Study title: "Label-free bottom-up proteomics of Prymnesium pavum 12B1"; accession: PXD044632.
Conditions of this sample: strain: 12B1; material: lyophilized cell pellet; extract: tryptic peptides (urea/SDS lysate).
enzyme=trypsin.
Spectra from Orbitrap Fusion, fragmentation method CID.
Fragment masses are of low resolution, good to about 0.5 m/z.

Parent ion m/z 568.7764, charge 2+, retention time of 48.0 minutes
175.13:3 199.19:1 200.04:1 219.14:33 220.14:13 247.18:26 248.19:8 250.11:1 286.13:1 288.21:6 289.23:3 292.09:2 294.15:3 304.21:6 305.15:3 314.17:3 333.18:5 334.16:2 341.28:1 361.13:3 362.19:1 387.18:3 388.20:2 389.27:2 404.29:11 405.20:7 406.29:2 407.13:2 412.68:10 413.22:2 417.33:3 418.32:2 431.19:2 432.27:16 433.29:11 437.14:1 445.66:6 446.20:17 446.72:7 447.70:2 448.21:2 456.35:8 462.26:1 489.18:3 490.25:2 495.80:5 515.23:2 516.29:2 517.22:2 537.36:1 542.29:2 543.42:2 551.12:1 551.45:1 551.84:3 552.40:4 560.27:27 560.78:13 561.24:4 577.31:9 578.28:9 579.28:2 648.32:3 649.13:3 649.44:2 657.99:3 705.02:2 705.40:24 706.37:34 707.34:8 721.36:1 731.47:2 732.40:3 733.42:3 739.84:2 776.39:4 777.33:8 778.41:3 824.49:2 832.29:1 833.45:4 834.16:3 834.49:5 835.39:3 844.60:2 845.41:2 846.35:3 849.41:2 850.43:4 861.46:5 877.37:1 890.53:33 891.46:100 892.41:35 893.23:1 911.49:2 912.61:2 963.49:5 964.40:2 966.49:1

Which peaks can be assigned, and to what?
y1+ +R = 175.13 | y2+ +L = 288.21 | y4+ +C[Carbamidomethyl]E = 577.31 | y5+ +A = 648.32 | y6+ +G = 705.40 | y7+ +A = 776.39 | y8+ +G = 833.45 | y9+ +G = 890.53 | y9++ = 446.20 | b2+ +FV = 247.18 | b3+ +G = 304.21 | b4+ +G = 361.13 | b5+ +A = 432.27 | b9+ = 849.41 | a2+ = 219.14 | a4+ = 333.18 | a5+ = 404.29

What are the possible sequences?
FVGGAGAC[Carbamidomethyl]ELR
Posterior probability: 0.99

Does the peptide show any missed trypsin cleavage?
Count: 0.

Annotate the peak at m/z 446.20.
The identity of the m/z 446.20 peak is y9++: the last 9 residues (GGAGACELR), charge 2+.